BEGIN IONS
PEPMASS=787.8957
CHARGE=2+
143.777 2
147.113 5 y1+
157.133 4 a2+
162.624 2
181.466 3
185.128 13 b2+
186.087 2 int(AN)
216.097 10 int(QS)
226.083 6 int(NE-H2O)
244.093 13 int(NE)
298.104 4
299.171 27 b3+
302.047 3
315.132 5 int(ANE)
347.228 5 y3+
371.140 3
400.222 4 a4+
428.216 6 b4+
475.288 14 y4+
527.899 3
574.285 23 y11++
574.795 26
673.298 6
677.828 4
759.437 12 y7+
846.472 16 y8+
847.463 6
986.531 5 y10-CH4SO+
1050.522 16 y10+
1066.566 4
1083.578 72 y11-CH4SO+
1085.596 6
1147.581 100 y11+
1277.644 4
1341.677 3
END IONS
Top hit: IANEPGM[Oxidation]SNAVQSIK
Match confidence: 99%
Also possible: -
Calculated mass: 1573.7770 Da
Share of listed intensity explained: 82%
Protein match: Uncharacterized protein LOC113501095 isoform X1 (LOC113501095, A0A7E5WB21)
Protein positions: 189-203
Stretches of unproven order: I1-A2, G6-M7, N9-V11, S13-I14

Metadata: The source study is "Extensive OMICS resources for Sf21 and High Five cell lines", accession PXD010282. Organisms in this study: Spodoptera frugiperda and Trichoplusia ni. The sample: strain: High Five; material: cells; extract: tryptic peptides, high pH reversed-phase prefractionated; method: MaxQuant Andromeda peak list, HCD FTMS. Protease: trypsin. Multiply charged fragments may be listed at their singly charged m/z, since the data were charge-deconvoluted.